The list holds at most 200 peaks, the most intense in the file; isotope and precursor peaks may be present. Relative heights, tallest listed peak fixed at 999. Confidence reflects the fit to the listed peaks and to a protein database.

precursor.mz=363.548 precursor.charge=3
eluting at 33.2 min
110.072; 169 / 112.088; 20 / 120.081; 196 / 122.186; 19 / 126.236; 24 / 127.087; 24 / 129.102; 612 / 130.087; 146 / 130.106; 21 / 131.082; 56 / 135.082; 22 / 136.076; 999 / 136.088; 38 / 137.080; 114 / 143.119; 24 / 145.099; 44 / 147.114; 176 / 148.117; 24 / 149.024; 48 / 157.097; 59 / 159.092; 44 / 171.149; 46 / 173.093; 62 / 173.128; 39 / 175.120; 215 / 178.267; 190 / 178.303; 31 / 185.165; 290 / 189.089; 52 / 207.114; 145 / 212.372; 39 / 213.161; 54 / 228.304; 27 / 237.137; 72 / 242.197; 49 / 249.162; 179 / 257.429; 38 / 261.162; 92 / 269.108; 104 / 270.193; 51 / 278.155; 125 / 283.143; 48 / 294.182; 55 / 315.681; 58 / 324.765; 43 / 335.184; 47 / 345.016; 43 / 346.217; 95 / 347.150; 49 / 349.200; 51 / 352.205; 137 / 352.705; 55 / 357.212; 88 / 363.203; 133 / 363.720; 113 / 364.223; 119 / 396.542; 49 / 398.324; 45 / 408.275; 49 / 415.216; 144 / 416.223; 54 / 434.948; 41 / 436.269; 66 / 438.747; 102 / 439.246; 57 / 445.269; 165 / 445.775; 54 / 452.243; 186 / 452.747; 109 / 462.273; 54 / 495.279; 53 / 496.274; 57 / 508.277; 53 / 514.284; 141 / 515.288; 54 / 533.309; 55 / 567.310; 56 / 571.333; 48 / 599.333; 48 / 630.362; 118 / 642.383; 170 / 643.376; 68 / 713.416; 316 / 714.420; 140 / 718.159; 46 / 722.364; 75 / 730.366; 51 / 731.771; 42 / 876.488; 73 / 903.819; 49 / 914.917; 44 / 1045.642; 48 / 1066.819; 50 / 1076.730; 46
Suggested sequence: VLYAKVHMK [99%]
Modified residues: none
Molecular formula: C51H85N13O11S
Calculated monoisotopic mass: 1087.6212 Da
Bonds covered: 8 of 8
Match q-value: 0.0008
Source protein: Activating signal cointegrator 1 complex subunit 1 (ASCC1, Q8N9N2)
Protein's organism: Homo sapiens
Measured neutral mass: 1087.622 Da
Marked peaks:
ion	m/z
imm(Y)	136.076
y1-H2O	129.102
y6	713.416
a2	185.165
y1	147.114
y5	642.383
imm(H)	110.072
y1-NH3	130.087
y3	415.216
y4	514.284
y6 13C	714.420
int. YAK	363.203
y2	278.155
imm(Y) 13C	137.080
y7^2	438.747
y6^2	357.212
y7	876.488
int. AKVH	436.269
y7^2 13C	439.246
y4-H2O	496.274
b2	213.161
int. YAKV	462.273
y4 13C	515.288
y3 13C	416.223
y8^2	495.279
y1 13C	148.117
y1-H2O 13C	130.106

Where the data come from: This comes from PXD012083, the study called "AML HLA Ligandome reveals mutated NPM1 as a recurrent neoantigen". Taxonomy: Homo sapiens. Digestion enzyme: none used. These are HCD spectra.